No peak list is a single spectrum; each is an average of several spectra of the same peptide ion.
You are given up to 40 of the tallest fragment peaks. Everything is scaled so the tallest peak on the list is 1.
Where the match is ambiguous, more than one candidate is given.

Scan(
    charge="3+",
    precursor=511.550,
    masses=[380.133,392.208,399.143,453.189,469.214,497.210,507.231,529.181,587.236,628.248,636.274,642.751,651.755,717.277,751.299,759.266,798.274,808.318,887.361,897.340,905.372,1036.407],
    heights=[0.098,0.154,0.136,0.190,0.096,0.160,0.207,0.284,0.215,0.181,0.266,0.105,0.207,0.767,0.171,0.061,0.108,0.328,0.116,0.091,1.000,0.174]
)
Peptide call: VMEHMPGDEDSASK
Assignment confidence: 99%
Chemical formula: C61H97N17O25S2; Monoisotopic mass: 1531.6283 Da; Intensity explained: 95%
Identified fragments: y4 = 392.208, internal PGDE = 399.143, y9++ = 453.189, a4 = 469.214, b4 = 497.210, y5 = 507.231, internal MEHM = 529.181, y11++ = 587.236, b5 = 628.248, y6 = 636.274, y12-H2O++ = 642.751, y12++ = 651.755, y13++ = 717.277, y7 = 751.299, y8 = 808.318, y9-H2O = 887.361, b8 = 897.340, y9 = 905.372, y10 = 1036.407

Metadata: Species: Zea mays. Ions fragmented via CID.